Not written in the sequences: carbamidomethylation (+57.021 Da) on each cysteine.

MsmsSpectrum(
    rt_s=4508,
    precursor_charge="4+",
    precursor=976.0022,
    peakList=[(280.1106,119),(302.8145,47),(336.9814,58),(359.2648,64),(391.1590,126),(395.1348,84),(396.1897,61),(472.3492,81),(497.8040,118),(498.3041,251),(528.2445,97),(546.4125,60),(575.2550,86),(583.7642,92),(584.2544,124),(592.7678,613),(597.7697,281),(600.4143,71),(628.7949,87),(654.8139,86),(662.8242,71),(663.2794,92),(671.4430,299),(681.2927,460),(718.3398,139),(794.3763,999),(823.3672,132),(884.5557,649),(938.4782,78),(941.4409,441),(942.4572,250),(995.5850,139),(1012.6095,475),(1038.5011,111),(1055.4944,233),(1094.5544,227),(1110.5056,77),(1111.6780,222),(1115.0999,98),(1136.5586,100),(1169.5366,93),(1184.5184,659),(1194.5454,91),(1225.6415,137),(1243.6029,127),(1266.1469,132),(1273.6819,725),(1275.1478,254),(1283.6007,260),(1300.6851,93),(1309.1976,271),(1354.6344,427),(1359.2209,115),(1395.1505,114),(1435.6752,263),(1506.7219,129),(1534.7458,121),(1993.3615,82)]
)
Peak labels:
y_3: 359.2648
y_4: 472.3492
y_5: 600.4143
y_6: 671.4430
y_9: 884.5557
y_10: 1012.6095
y_11: 1111.6780
y_20²⁺: 1115.0999
y_23²⁺: 1273.6819
y_24²⁺: 1309.1976
b_7: 681.2927
b_8: 794.3763
b_9: 941.4409
b_10: 1055.4944
b_10²⁺: 528.2445
b_11: 1184.5184
b_11²⁺: 592.7678
b_12: 1283.6007
b_13: 1354.6344
b_25²⁺: 1395.1505
y_10-NH3: 995.5850
y_10-NH3²⁺: 498.3041
y_24-NH3²⁺: 1300.6851
b_7-H2O: 663.2794
b_11-H2O²⁺: 583.7642
b_11-NH3²⁺: 584.2544
b_26-H2O²⁺: 1435.6752
int(FNE): 391.1590
Candidate sequences:
1. AHGQESAIFNEVAPGYFSRDGWQLQVQGGVAQLVIK picked at isotope +1: 90%
PTMs: none
Formula: C176H267N49O52
Theoretical neutral mass: 3898.9755 Da
Intensity explained: 70%
Cleavages seen: 15 of 35
Species: Homo sapiens
Measured neutral mass: 3899.980 Da (M+1 peak)
Order not shown by the fragments: A1-A7, P14-Y16, F17-Q25, G28-V30, V34-K36

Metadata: Sample from Homo sapiens. Recorded for this sample: material: urine; method: MStern blot, Q Exactive, 75 min gradient, DDA. Protein digestion was performed with trypsin. Ions fragmented via HCD.